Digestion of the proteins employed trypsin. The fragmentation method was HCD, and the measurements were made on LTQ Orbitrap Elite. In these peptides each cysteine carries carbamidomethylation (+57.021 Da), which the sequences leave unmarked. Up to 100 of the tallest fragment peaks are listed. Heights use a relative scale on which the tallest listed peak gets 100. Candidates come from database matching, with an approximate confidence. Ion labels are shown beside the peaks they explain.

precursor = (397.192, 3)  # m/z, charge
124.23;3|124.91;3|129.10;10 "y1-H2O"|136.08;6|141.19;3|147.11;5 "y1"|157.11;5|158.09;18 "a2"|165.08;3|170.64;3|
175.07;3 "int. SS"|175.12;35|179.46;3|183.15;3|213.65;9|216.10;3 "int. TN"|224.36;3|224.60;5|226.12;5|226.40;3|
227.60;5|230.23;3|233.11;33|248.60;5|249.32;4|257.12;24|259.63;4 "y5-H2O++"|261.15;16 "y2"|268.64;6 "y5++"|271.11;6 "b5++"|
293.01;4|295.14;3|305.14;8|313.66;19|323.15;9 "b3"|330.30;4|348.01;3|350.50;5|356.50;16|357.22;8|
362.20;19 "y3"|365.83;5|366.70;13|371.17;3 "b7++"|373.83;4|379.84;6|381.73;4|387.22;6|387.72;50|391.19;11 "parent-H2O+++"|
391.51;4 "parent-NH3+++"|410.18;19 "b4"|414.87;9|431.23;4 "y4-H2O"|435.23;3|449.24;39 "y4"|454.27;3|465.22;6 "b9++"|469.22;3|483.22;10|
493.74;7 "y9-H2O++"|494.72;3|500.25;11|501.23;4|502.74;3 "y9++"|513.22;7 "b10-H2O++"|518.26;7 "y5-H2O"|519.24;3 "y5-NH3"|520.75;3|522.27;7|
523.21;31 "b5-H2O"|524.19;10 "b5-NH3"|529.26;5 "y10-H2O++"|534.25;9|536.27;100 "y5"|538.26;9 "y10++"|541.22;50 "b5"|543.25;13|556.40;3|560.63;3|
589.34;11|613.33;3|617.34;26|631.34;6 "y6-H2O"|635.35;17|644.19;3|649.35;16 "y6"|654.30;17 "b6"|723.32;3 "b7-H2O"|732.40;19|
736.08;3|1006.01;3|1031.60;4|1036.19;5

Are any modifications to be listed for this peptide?
No.

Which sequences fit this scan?
- NAHSMLSSTNK (very high, 99%)

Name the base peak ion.
The peak at m/z 536.27 comes from y5, that is, the last 5 residues (SSTNK), charge 1+.

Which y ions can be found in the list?
y1, y2, y3, y4, y5, y6, y9 and y10.

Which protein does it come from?
Pre-mRNA-splicing factor sap145 (sap145, Q9UUI3), residues 532 to 542.